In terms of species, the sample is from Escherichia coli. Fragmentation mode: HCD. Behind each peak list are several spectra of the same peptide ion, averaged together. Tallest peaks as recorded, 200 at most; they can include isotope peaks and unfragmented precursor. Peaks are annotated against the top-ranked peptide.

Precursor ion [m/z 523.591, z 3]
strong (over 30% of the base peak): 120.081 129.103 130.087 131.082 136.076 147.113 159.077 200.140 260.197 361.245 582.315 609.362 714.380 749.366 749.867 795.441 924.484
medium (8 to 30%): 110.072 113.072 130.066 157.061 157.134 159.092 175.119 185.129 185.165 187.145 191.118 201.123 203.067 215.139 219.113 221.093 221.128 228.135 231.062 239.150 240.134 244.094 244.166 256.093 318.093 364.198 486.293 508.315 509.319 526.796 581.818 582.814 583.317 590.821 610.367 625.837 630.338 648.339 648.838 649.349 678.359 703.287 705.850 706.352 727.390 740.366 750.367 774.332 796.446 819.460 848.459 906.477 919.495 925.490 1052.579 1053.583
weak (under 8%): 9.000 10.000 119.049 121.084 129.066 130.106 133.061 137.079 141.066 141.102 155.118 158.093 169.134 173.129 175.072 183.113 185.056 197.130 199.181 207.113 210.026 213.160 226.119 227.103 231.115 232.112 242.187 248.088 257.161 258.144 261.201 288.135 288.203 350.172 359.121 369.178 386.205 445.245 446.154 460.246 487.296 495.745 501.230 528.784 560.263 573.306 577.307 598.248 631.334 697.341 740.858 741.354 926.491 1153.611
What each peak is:
* 129.103 = y1-18
* 120.081 = imm. F
* 147.113 = y1
* 924.484 = y7
* 131.082 = a2
* 795.441 = y6
* 609.362 = y5
* 159.077 = b2
* 260.197 = y2
* 749.366 = y12^2
* 130.087 = y1-17
* 749.867 = y12^2 isotope
* 361.245 = y3
* 582.315 = y9-17^2
* 925.490 = y7 isotope
* 705.850 = y11^2
* 508.315 = y4
* 159.092 = imm. W
* 706.352 = y11^2 isotope
* 1052.579 = y8
* 240.134 = internal KE-18
* 796.446 = y6 isotope
* 581.818 = y9-18^2
* 203.067 = internal SD
* 648.339 = y10^2
* 215.139 = internal TL
* 582.814 = y9-17^2 isotope
* 648.838 = y10^2 isotope
* 906.477 = y7-18
* 750.367 = y12^2 2nd isotope
* 1053.583 = y8 isotope
* 610.367 = y5 isotope
* 187.145 = internal TL-28
* 231.062 = internal DD
* 318.093 = internal SDD
* 526.796 = y8^2
* 583.317 = y9-17^2 2nd isotope
* 649.349 = y10^2 2nd isotope
* 740.366 = y12-18^2
* 774.332 = b7
* 244.094 = internal DQ
* 590.821 = y9^2
* 509.319 = y4 isotope
* 256.093 = b3-18
* 740.858 = y12-17^2
* 697.341 = y11-17^2
* 359.121 = internal DDQ
* 141.066 = b2-18
* 185.056 = internal SD-18
* 926.491 = y7 2nd isotope
* 350.172 = internal TFT
* 741.354 = y12-17^2 isotope
* 446.154 = internal SDDQ
* 261.201 = y2 isotope
* 175.072 = internal SD-28
* 242.187 = y2-18
* 501.230 = internal DQKE
* 288.135 = internal WT
* 257.161 = internal QK
* 258.144 = internal KE
* 197.130 = internal TL-18
* 121.084 = imm. F isotope
* 386.205 = internal QKE
* 130.106 = y1-18 isotope
Leading candidate: ASDDQKEWTFTLK (prob. 0.99)
Chemical formula: C70H105N17O24
Monoisotopic mass: 1567.7518 Da
Intensity explained: 65%
Bond coverage: 12 of 12
Species: Escherichia coli
Residues the ladder does not order: none